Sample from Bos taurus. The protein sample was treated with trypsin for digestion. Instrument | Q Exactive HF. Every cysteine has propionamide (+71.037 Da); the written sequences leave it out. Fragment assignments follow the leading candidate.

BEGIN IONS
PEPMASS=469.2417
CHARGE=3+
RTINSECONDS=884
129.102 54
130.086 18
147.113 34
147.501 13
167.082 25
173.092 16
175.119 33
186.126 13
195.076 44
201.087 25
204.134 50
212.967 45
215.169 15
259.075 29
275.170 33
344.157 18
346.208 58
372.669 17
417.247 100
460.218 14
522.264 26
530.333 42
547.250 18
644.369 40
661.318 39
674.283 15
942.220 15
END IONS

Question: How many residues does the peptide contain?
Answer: Its length is 14 residues.

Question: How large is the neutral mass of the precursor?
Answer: Using (m/z − 1.00728) × 3, the mass is 1404.703 Da.

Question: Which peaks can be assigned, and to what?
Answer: 417.25 y5, 346.21 y4, 129.10 y1-H2O, 204.13 y2, 530.33 y6, 644.37 y7, 147.11 y1, 275.17 y3, 259.08 b2-NH3, 201.09 internal EA, 130.09 y1-NH3, 372.67 b7-H2O++, 173.09 internal EA-CO, 674.28 b6-NH3

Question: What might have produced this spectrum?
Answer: QM(ox)KSEAANLAAAGK - confident, 99%

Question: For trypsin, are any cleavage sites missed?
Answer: 1 found, after K3.

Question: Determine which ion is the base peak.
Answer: You are looking at y5 at m/z 417.247, which corresponds to the last 5 residues (AAAGK), charge 1+.

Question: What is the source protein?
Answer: ATP synthase F(1) complex subunit gamma, mitochondrial (ATP5F1C, P05631), residues 113 to 126.

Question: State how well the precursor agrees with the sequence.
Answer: The calculated value is m/z 469.2416, and the resulting error is +0.1 ppm.